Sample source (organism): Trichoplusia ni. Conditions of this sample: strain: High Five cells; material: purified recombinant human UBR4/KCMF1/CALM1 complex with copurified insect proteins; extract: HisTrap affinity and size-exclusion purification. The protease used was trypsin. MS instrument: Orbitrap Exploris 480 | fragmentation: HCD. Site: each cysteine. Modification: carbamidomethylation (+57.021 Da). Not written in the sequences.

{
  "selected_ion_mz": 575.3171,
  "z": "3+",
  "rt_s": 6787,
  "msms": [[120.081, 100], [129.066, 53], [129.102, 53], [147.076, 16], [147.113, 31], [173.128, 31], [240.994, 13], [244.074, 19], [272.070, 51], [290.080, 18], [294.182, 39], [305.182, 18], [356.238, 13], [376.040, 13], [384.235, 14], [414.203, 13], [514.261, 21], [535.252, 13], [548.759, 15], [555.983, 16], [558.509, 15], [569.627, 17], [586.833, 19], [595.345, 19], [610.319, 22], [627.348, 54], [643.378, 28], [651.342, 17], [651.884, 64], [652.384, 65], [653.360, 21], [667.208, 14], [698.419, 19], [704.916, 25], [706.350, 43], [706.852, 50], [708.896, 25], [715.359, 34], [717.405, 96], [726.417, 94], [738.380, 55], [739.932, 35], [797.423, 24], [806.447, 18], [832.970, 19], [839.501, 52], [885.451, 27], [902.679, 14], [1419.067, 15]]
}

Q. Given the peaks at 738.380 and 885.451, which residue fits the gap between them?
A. The observed gap, 147.071, agrees with the residue mass of phenylalanine (F), 147.068.

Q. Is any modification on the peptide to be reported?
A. Yes, this peptide carries acetylation on the N-terminus.

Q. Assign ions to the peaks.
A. 147.113: y1, 305.182: y3, 610.319: y6, 738.380: y8, 885.451: y9, 514.261: b4, 627.348: b5, 726.417: b6, 839.501: b7, 129.102: y1-H2O, 698.419: a6, 120.081: imm(F)

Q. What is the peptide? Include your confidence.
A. [+42.0106]-SRLDLVIFGATGFTGK (0.99)

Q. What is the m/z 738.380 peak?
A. The identity of the m/z 738.380 peak is y8: the last 8 residues (GATGFTGK), charge 1+.

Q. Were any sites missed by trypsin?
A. It contains 1, located after R2.

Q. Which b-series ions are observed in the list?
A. b4, b5, b6 and b7.